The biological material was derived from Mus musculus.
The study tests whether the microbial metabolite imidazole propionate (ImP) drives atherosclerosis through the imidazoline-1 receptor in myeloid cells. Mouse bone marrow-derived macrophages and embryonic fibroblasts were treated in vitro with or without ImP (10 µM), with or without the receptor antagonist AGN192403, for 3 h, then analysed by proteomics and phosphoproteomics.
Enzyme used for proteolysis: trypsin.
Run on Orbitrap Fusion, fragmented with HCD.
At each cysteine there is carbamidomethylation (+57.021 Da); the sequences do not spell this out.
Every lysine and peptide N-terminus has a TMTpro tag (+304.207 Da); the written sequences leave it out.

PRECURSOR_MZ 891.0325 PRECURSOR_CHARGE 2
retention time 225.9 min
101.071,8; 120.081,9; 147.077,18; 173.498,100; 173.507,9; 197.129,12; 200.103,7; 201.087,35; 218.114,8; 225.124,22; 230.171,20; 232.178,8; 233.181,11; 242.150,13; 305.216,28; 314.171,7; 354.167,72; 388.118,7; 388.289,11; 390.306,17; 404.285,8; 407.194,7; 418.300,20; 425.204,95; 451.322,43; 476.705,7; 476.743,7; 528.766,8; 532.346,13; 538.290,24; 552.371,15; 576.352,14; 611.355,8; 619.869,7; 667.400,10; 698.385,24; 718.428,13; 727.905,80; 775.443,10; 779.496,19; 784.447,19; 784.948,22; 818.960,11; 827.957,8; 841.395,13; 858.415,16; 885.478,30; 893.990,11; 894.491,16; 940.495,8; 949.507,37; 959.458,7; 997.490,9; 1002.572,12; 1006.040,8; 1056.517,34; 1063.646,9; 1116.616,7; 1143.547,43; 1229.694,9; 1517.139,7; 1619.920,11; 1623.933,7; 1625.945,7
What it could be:
  INWGNINITK - 0.99
Formula: C69[13C]14H135N17[15N]4O21 | Calculated monoisotopic mass: 1780.0492 Da | Mass error: +0.7 ppm | Bond coverage: 8 of 9 | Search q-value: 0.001 | Protein match: Bifunctional glutamate/proline--tRNA ligase (Eprs1, Q8CGC7) | Residues: 569-578 | Neutral mass: 1780.050 Da | Residues the ladder does not order: N5-I6
Peak labels: {"y1": 451.322, "y2": 552.371, "y4": 779.496, "y7": 1063.646, "b1": 418.300, "b2": 532.346, "b3": 718.428, "b4": 775.443, "b6": 1002.572, "b7": 1116.616, "b8": 1229.694, "a1": 390.306, "intact tag": 305.216}